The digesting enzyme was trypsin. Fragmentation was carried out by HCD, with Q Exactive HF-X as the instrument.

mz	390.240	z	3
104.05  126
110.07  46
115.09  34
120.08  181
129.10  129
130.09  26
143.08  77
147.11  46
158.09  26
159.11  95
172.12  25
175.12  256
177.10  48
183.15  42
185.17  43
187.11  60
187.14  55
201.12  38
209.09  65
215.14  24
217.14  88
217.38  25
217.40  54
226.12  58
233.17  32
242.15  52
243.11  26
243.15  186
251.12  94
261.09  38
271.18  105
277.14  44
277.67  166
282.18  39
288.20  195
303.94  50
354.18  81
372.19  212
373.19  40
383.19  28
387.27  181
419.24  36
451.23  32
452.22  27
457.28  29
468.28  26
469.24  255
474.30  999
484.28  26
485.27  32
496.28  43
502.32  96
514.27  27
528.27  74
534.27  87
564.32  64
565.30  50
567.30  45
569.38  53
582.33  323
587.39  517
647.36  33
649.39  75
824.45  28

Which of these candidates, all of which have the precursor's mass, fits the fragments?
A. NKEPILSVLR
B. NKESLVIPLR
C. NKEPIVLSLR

NKEPILSVLR (A). Per candidate, the matched b and y ions number 9 for A, 4 for B and 7 for C.

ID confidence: confident
Fragment annotation:
y1-NH3	158.09
internal SV-CO	159.11
y1	175.12
internal SV	187.11
internal LS	201.12
b2-NH3	226.12
b2	243.15
y2-NH3	271.18
y2	288.20
b3-H2O	354.18
b3	372.19
y3	387.27
b4-H2O	451.23
b4-NH3	452.22
y4-NH3	457.28
internal KEPI	468.28
b4	469.24
y4	474.30
b5-H2O	564.32
b5-NH3	565.30
y5-H2O	569.38
b5	582.33
y5	587.39